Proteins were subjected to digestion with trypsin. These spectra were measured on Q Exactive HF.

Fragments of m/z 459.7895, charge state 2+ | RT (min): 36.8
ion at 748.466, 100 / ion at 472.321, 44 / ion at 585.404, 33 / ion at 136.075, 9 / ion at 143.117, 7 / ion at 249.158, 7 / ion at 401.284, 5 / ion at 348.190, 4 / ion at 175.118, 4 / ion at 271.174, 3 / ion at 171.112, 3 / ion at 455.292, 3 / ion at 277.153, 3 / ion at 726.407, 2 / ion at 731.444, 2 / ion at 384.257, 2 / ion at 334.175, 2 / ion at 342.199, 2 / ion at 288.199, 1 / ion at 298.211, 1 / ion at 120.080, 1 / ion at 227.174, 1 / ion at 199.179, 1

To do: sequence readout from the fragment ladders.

For the precursor at m/z 459.7895 in charge state 2+, the neutral mass is 917.564 Da.

Starting from water plus a proton (19.018), the y series reads from the C-terminus:
y1 175.118: +156.100 = R
y2 288.199: +113.081 = L/I
y3 401.284: +113.085 = L/I
y4 472.321: +71.037 = A
y5 585.404: +113.083 = L/I
y6 748.466: +163.062 = Y
From the last y ion to the intact peptide (MH+): 170.11 = possibly A + V, or G + L/I (order not shown)

The b series is read from the N-terminus and starts from a proton (1.007):
b2 171.112: +170.105 = possibly A + V, or G + L/I (order not shown)
b3 334.175: +163.063 = Y

From these steps alone: (170.105 Da)YLALLR. Mass does not tell L from I, so L stands for either.

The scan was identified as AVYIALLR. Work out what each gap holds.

Gap 170.105 -> AV (170.106)
The peptide's calculated mass is 917.570 Da.

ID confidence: 99%
Assigned peaks:
m/z 136.08: imm. Y
m/z 143.12: a2
m/z 171.11: b2
m/z 175.12: y1
m/z 199.18: LL-CO internal
m/z 227.17: LL internal
m/z 249.16: YI-CO internal
m/z 271.17: y2-NH3
m/z 277.15: YI internal
m/z 288.20: y2
m/z 298.21: IAL internal
m/z 334.18: b3
m/z 348.19: YIA internal
m/z 384.26: y3-NH3
m/z 401.28: y3
m/z 455.29: y4-NH3
m/z 472.32: y4
m/z 585.40: y5
m/z 731.44: y6-NH3
m/z 748.47: y6